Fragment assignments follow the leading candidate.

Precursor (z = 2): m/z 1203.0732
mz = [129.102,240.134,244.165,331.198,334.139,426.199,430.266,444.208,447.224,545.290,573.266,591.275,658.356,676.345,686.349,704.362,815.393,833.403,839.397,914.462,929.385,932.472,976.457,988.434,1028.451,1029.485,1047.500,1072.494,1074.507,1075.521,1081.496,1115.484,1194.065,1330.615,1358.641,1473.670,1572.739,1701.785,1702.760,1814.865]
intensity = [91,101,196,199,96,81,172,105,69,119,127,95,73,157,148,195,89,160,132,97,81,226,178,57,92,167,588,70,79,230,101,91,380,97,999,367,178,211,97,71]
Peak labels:
y2: 244.165
y3: 331.198
y4: 430.266
y5: 545.290
y7: 839.397
y8: 976.457
y9: 1075.521
y12: 1358.641
y13: 1473.670
y14: 1572.739
y15: 1701.785
y16: 1814.865
y19^2: 1074.507
b4: 444.208
b5: 591.275
b6: 704.362
b7: 833.403
b8: 932.472
b9: 1047.500
b12: 1330.615
b17^2: 988.434
b19^2: 1081.496
y1-H2O: 129.102
b2-H2O: 240.134
b4-H2O: 426.199
b5-H2O: 573.266
b6-H2O: 686.349
b7-H2O: 815.393
b8-H2O: 914.462
b9-H2O: 1029.485
b19-H2O^2: 1072.494
precursor-H2O^2: 1194.065
internal GEF: 334.139
internal GEFI: 447.224
Call: EKGEFIEVDPADVHYMDVSPK
Chance of being right: 99%
Not ruled out: none close
Elemental formula: C107H161N25O36S; Theoretical neutral mass: 2404.1257 Da; Precursor mass error: +2.6 ppm; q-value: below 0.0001; Source protein: DNA-directed RNA polymerase subunit beta (rpoB, B2UQY2); Observed mass: 2404.132 Da

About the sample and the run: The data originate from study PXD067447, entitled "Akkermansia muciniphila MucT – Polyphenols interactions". Sample: Akkermansia muciniphila ATCC BAA-835. Sample details: strain: MucT (ATCC BAA-835); material: cells; medium: basal medium; treatment: vehicle control; time: 21 h. Proteolytic enzyme: trypsin. Instrument used: Orbitrap Exploris 480. Fragmentation used: HCD.